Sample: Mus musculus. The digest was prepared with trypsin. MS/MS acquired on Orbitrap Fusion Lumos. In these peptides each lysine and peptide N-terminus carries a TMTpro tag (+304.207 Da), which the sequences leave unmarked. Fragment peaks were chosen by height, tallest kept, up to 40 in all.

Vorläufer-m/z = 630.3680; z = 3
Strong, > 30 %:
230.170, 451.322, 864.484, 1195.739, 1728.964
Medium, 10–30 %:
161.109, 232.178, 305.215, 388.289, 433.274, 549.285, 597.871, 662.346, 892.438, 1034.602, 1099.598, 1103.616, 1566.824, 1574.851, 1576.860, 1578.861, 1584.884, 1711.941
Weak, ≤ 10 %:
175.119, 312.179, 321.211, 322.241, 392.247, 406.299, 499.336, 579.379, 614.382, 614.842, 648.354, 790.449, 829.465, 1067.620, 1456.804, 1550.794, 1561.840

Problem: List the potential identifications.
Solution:
1) QNDTENKK | highly likely, 95%

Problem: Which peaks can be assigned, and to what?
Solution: y1 451.322, y3^2 499.336, y5^2 614.382, b1 433.274, b3 662.346, b5 892.438, tag ion 305.215

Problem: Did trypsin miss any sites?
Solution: Missed cleavage count: 1; located after K7.

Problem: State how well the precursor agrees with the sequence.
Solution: Theoretical m/z = 630.3685, thus error = -0.7 ppm.